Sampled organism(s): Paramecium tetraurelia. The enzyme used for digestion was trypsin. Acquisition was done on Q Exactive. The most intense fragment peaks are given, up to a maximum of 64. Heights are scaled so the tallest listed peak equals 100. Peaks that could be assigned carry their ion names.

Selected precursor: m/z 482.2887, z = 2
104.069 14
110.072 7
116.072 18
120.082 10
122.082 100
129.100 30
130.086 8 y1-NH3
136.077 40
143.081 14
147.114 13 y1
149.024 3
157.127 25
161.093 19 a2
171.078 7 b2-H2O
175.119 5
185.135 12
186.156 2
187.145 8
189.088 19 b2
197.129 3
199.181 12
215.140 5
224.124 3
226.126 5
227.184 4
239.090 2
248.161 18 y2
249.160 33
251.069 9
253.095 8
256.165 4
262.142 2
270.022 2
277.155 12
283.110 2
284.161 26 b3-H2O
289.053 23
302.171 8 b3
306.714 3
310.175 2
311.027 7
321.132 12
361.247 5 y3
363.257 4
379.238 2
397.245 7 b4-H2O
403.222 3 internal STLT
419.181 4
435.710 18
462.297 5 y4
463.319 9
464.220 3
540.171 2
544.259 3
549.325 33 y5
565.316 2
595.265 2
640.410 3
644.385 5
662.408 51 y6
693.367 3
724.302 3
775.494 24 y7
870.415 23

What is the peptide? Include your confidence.
STILSTLTK
Confidence: very strong, 99%

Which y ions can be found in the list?
y1, y2, y3, y4, y5, y6 and y7.

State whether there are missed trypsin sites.
It has none.

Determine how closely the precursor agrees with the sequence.
The deviation from the calculated m/z of 482.2897 is -2.0 ppm.